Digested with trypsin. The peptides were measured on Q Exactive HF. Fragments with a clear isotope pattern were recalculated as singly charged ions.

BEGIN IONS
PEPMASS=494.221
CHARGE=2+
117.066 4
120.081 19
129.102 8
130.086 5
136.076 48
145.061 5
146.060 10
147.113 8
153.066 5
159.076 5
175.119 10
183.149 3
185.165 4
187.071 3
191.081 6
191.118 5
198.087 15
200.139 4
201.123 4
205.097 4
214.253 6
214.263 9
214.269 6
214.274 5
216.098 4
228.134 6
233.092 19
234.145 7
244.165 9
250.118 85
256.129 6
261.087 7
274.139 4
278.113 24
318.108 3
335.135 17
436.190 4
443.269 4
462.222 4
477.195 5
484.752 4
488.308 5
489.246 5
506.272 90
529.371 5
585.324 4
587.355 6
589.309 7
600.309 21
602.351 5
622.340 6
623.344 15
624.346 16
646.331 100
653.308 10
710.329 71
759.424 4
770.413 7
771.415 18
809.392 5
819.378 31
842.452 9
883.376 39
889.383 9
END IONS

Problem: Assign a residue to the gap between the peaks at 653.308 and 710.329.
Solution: The distance between the peaks is 57.021, which fits the residue mass of glycine (G), 57.021.

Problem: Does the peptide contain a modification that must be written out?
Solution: Yes, it is modified: oxidation on M4.

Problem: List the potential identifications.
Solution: NYGM(+15.99)PFSR - almost certain

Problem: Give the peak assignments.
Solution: 175.119 -> y1; 506.272 -> y4; 653.308 -> y5; 710.329 -> y6; 278.113 -> b2; 335.135 -> b3; 489.246 -> y4-NH3; 589.309 -> y5-CH4SO; 646.331 -> y6-CH4SO; 809.392 -> y7-CH4SO; 261.087 -> b2-NH3; 318.108 -> b3-NH3; 250.118 -> a2; 462.222 -> prec-CH4SO 2+; 120.081 -> immonium F; 136.076 -> immonium Y

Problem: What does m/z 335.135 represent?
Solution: You are looking at b3 at m/z 335.135, which corresponds to the first 3 residues (NYG), charge 1+.

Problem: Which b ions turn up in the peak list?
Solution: b2 and b3.

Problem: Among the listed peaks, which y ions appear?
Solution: y1, y4, y5 and y6.

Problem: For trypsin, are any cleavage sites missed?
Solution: No, none.